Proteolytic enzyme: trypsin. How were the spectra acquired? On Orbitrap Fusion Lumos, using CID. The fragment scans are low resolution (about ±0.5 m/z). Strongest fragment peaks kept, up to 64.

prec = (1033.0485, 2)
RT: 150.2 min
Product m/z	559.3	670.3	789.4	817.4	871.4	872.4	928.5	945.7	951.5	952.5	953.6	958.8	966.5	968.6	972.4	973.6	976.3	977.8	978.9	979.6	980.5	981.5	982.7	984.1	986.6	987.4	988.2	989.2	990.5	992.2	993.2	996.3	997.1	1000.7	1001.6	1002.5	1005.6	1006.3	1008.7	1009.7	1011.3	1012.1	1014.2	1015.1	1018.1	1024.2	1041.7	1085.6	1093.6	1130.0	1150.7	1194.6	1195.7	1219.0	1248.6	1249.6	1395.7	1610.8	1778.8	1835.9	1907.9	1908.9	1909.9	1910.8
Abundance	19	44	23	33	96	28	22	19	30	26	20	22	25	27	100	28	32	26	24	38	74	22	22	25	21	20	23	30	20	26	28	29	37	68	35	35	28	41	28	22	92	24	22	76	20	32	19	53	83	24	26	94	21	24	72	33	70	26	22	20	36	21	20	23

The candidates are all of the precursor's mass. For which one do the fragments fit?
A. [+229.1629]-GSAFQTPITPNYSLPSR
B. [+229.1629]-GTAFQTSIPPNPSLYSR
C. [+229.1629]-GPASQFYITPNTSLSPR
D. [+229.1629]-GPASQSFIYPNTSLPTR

C

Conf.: firm, 99%
Fragment matches:
559.3 → y5
670.3 → b5
789.4 → a6
817.4 → b6
871.4 → y8
872.4 → y8 iso1
972.4 → y9
973.6 → y9 iso1
980.5 → b7
981.5 → b7 iso1
1024.2 → parent-H2O++
1085.6 → y10
1093.6 → b8
1194.6 → b9
1195.7 → b9 iso1
1248.6 → y11
1249.6 → y11 iso1
1395.7 → y12
1610.8 → y14
1778.8 → y16